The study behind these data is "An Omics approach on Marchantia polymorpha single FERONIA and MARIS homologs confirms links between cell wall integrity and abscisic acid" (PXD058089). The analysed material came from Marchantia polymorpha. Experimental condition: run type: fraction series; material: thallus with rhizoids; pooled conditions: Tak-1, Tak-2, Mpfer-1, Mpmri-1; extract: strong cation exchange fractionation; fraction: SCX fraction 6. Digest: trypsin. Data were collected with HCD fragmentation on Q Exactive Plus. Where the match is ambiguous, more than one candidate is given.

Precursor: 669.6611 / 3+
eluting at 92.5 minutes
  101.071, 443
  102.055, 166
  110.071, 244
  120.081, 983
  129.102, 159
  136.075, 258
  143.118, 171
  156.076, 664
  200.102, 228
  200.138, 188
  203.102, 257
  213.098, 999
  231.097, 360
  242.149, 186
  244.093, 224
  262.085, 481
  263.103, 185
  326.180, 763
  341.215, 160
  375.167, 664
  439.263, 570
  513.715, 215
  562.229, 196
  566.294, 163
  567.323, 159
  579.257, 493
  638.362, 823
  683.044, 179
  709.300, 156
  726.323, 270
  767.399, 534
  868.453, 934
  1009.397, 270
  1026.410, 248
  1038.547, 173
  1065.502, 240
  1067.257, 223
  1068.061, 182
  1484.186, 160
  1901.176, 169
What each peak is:
101.071,imm. Q
102.055,imm. E
110.071,imm. H
120.081,imm. F
156.076,y1+
200.102,int(AQ)
203.102,int(TE-CO)
213.098,y2+
231.097,int(TE)
242.149,int(QL)
244.093,int(DQ)
262.085,b2+
263.103,int(FD)
326.180,y3+
375.167,b3+
439.263,y4+
562.229,b5-NH3+
567.323,y5+
579.257,b5+
638.362,y6+
709.300,b6-NH3+
726.323,b6+
767.399,y7+
868.453,y8+
1009.397,b9-NH3+
1038.547,y10+
Candidates:
1) M(+15.99)NLGFFDQGLTEAQLLGH	0.99
Mods: oxidation on M1
Formula: C89H135N23O28S
Calculated monoisotopic mass: 2005.9568 Da
Precursor mass error: +2.3 ppm
Intensity explained: 81%
Cleavages seen: 13 of 17
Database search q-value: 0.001
Organism: Marchantia polymorpha
Cleavage: one end was not made by the enzyme
Order not fixed by the main ion series: M1-N2, G4-F5, D7-Q8, G9-L10